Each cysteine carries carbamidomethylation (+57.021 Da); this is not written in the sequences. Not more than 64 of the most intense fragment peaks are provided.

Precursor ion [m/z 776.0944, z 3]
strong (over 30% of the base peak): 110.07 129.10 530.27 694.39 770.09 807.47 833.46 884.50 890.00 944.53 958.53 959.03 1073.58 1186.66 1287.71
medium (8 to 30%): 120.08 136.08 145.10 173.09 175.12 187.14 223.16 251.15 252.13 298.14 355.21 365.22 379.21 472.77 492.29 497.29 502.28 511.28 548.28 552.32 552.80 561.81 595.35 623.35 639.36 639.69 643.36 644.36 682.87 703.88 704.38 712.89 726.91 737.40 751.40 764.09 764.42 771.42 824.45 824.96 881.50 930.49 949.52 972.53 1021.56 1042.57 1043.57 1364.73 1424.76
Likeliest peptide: EPALHIGALHTIEHLAATYLR
Posterior probability: 0.99
Other contenders: none in contention
Precursor error: +0.9 ppm | Matched intensity: 79% | Order not shown by the fragments: E1-A3, G7-L9, T18-L20
Ion assignments: 694.39 = y6, 110.07 = imm. H, 807.47 = y7, 944.53 = y8, 1073.58 = y9, 833.46 = y15^2, 770.09 = parent-H2O^3, 530.27 = b5-H2O, 959.03 = y17^2 13C, 1186.66 = y10, 890.00 = y16^2, 1287.71 = y11, 958.53 = y17^2, 884.50 = b9-H2O, 251.15 = internal LH, 175.12 = y1, 623.35 = y5, 771.42 = b8-H2O, 511.28 = b10-H2O^2, 561.81 = b11-H2O^2, 223.16 = internal LH-CO, 751.40 = b14-H2O^2, 824.96 = y15-H2O^2 13C, 644.36 = y11^2, 704.38 = y12-H2O^2 13C, 712.89 = y12^2, 136.08 = imm. Y, 145.10 = internal AT-CO, 682.87 = b13-H2O^2, 472.77 = y8^2, 824.45 = y15-H2O^2, 643.36 = b6-H2O, 1364.73 = b13-H2O, 1424.76 = y12, 703.88 = y12-H2O^2, 548.28 = b5, 298.14 = b3, 173.09 = internal AT, 379.21 = internal HIGA, 881.50 = y16-NH3^2, 552.32 = y4, 1021.56 = b10-H2O, 949.52 = y17-H2O^2

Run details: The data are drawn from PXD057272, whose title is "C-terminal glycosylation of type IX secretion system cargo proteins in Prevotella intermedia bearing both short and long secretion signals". Sample from Prevotella intermedia ATCC 25611 = DSM 20706. Sample details: strain: ATCC 25611; medium: brain-heart infusion and tryptic soy broth with hemin, vitamin K and cysteine; time: 24 h growth. Enzyme: trypsin. For these measurements the instrument was Orbitrap Fusion Lumos.